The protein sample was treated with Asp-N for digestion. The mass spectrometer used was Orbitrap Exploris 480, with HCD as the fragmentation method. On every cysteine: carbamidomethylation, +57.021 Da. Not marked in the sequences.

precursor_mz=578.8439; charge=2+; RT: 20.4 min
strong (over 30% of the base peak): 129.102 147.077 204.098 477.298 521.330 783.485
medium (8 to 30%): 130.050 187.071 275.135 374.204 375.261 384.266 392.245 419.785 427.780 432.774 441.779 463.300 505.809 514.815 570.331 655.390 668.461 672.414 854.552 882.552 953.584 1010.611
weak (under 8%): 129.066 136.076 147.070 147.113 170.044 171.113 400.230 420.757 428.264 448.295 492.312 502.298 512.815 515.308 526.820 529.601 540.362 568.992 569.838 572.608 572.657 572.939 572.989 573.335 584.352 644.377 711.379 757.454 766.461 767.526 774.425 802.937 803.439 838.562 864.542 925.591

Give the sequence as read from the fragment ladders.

The precursor appears at m/z 578.8439 with charge 2+; its neutral mass is 1155.673 Da.

y series read C-terminus first; origin at water plus a proton (19.018):
y1 147.077: +128.059 = Q
y2 204.098: +57.021 = G
y3 275.135: +71.037 = A
y4 374.204: +99.069 = V
y5 502.298: +128.094 = K
y6 573.335: +71.037 = A
y7 644.377: +71.042 = A
y8 757.454: +113.077 = L/I
Beyond the last y ion, up to the whole peptide (MH+): 399.23 = a gap, not read here

b ions read from the N-terminal end; the starting point is a proton (1.007):
b(n) 400.230: +399.223 = a gap, not read here
b(n) 584.352: +184.122 = tentatively A + L/I, order unknown
b(n) 655.390: +71.038 = A
b(n) 783.485: +128.095 = K
b(n) 882.552: +99.067 = V
b(n) 953.584: +71.032 = A
b(n) 1010.611: +57.027 = G
From the last b ion up to MH+ less water: 128.06 = Q

Reading, N- to C-terminus: [399.223 Da]LAAKVAGQ (unresolved stretches are given as masses). L is written for L/I.

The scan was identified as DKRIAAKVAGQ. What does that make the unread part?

The gap of 399.223 is DKR, calculated 399.223.
Calculated mass 1155.672 Da; observed 1155.673 Da.

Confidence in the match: high, 99%
Marked peaks: 147.077: y1 +Q; 204.098: y2 +G; 275.135: y3 +A; 374.204: y4 +V; 502.298: y5 +K; 573.335: y6 +A; 644.377: y7 +A; 757.454: y8 +I; 521.330: y10^2+ +KR; 400.230: b3 +DKR; 584.352: b5 +IA; 655.390: b6 +A; 783.485: b7 +K; 392.245: b7^2+; 882.552: b8 +V; 441.779: b8^2+; 953.584: b9 +A; 477.298: b9^2+; 1010.611: b10 +G; 505.809: b10^2+; 129.066: y1-18; 130.050: y1-17; 187.071: y2-17; 512.815: y10-17^2+; 766.461: b7-17; 864.542: b8-18; 432.774: b8-18^2+; 854.552: a8; 925.591: a9; 569.838: parent-18^2+; 570.331: parent-17^2+; 171.113: int VA